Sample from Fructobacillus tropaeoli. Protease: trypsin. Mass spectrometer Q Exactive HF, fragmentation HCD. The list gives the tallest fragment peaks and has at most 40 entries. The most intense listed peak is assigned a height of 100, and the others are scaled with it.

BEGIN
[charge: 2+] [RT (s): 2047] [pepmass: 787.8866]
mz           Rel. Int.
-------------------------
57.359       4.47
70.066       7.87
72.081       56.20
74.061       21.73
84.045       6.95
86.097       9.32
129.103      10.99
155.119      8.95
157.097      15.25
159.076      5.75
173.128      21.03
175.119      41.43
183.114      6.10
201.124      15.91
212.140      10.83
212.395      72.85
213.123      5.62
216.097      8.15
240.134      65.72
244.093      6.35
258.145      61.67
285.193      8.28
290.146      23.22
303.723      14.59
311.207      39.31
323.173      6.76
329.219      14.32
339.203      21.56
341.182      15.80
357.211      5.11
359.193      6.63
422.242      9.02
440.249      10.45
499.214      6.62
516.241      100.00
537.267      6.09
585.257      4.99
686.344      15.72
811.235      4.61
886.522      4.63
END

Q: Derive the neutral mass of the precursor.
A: Multiplying (m/z − 1.00728) by 2 gives a neutral mass of 1573.759 Da.

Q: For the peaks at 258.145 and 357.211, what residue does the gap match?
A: They sit 99.066 apart, and that matches valine (V) (residue mass 99.068).

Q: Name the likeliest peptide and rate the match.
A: VGTVTNESTGLPEDR (99%)

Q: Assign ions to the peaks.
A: y4 (516.24), b3-H2O (240.13), b3 (258.15), immonium V (72.08), y1 (175.12), y2 (290.15), immonium T (74.06), b4-H2O (339.20), internal TV-CO (173.13), internal TV (201.12), y6 (686.34), b2 (157.10), a4 (329.22), a2 (129.10), b5-H2O (440.25), immonium L/I (86.10), internal TN (216.10), immonium P (70.07), immonium E-H2O (84.05), internal GTVT (359.19), y4-NH3 (499.21), internal NE (244.09), internal TV-H2O (183.11), internal GT (159.08), b4 (357.21)

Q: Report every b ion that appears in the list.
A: b2, b3 and b4.

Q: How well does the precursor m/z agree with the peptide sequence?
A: Referenced to the computed m/z of 787.8865, the error is +0.2 ppm.